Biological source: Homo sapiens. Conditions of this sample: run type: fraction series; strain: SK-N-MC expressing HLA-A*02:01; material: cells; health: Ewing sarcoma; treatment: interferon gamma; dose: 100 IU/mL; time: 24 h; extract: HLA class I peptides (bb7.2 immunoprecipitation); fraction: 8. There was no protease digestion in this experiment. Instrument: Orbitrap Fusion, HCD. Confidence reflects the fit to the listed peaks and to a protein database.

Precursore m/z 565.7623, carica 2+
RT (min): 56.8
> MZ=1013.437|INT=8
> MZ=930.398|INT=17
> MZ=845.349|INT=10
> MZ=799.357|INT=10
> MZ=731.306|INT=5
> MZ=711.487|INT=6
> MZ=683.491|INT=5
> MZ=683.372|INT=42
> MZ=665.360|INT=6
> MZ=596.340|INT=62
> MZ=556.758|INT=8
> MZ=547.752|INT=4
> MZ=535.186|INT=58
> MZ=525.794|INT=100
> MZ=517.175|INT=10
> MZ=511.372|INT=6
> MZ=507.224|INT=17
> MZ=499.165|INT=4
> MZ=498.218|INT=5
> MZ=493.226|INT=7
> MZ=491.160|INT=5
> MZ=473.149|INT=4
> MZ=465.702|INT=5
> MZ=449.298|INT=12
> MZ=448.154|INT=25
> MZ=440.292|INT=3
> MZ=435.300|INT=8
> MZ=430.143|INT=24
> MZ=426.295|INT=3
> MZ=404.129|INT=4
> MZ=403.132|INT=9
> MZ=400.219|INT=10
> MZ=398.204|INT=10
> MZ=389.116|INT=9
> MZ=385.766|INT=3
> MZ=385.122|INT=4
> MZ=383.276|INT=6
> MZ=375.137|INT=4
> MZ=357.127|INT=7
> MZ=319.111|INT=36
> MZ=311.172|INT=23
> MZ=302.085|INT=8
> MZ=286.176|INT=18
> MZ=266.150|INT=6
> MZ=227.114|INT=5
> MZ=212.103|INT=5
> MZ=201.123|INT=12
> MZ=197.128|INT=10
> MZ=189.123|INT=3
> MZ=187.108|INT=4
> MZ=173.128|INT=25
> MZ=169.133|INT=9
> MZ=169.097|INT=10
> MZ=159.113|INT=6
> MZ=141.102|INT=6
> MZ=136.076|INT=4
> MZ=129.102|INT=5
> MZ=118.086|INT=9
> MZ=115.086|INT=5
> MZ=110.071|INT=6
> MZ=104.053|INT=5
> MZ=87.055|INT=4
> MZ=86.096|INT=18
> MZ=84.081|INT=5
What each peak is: y2 at 227.114, y7 at 799.357, y8 at 930.398, y8²⁺ at 465.702, b2 at 201.123, a2 at 173.128, prec-H2O²⁺ at 556.758, immonium L/I at 86.096, immonium M at 104.053, immonium H at 110.071
Ranking:
  SLMDLQDTHA - 90%
PTMs: none | Share of listed intensity explained: 14% | Bond coverage: 3 of 9 | Organism: Homo sapiens | Neutral mass: 1129.510 Da